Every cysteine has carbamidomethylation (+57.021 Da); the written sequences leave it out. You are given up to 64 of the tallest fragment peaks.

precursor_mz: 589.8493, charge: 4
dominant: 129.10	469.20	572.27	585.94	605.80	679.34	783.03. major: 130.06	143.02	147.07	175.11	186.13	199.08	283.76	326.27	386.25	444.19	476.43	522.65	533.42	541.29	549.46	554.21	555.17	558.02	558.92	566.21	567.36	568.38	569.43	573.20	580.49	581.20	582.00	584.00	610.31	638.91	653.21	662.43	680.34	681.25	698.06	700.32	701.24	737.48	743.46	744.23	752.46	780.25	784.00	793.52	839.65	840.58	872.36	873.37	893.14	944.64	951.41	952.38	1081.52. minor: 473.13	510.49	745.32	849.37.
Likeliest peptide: KPENPLIGIGKKPAAAAQKPAEK (secure)
Calculated mass: 2355.3638 Da; Mass error: +1.8 ppm; Explained intensity: 44%; Precursor neutral mass: 2355.368 Da; Stretches of unproven order: P2-N4, P13-A16, P20-E22
Explained peaks: 129.10 y1-18, 147.07 y1, 283.76 b5^2, 386.25 y7^2, 444.19 y4, 469.20 b4, 510.49 b10^2, 541.29 y11^2, 566.21 b5, 572.27 y5, 573.20 y5 13C, 605.80 y12^2, 679.34 b6, 680.34 b6 13C, 698.06 y14^2, 700.32 y6, 743.46 y22^3, 783.03 y16^2, 793.52 b16^2, 839.65 y17^2, 849.37 b8, 893.14 b18^2, 944.64 y19^2, 1081.52 y11

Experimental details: The sample comes from Exaiptasia diaphana. Sample conditions: material: host tissue fraction (symbionts removed). Digestion of the proteins employed trypsin. Precursors were fragmented using HCD; instrument: Orbitrap Fusion Lumos. Fragments were measured at unit resolution, so match them within 0.5 m/z.